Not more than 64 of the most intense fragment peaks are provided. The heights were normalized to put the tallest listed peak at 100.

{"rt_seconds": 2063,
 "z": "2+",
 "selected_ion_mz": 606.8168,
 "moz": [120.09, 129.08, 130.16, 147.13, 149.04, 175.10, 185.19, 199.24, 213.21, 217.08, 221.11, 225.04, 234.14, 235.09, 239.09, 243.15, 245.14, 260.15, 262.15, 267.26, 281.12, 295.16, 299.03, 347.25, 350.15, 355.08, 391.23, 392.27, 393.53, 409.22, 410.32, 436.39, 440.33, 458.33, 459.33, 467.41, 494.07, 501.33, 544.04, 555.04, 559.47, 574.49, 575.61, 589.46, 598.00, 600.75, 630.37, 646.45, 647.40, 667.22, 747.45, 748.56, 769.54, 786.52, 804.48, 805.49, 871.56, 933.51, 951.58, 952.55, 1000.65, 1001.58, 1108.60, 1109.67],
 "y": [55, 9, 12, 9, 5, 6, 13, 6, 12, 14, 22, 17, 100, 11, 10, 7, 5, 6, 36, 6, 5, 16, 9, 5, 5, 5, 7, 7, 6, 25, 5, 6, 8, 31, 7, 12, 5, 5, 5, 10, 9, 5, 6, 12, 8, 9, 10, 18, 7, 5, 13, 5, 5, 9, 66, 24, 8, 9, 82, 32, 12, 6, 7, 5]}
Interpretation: NFFGTSTPTIK
Reliability: confident, 99%
Other candidates: n/a
Precursor error: +0.3 ppm
Protein's organism: Ruminiclostridium cellulolyticum
Termini: one end was not made by the enzyme
Fragment matches: 120.09: immonium F | 129.08: y1-H2O | 130.16: y1-NH3 | 147.13: y1 | 234.14: a2 | 243.15: y2-NH3 | 245.14: b2-NH3 | 260.15: y2 | 262.15: b2 | 391.23: b3-H2O | 392.27: b3-NH3 | 409.22: b3 | 410.32: b3 13C | 440.33: y4-H2O | 458.33: y4 | 459.33: y4 13C | 467.41: y9-H2O 2+ | 559.47: y5 | 598.00: prec-H2O 2+ | 646.45: y6 | 647.40: y6 13C | 747.45: y7 | 748.56: y7 13C | 786.52: y8-H2O | 804.48: y8 | 805.49: y8 13C | 933.51: y9-H2O | 951.58: y9 | 952.55: y9 13C

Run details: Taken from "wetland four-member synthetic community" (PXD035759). A four-species synthetic wetland community (cellulolytic fermenter, sulfate reducer, hydrogenotrophic and acetoclastic methanogens) was grown on cellulose for 7 days, with or without daily sulfate addition, to study cross-feeding and the response to sulfate intrusion. Proteins were subjected to digestion with trypsin. How were the spectra acquired? On LTQ Orbitrap Elite, using HCD. Expect fragment mass errors of up to 0.5 m/z.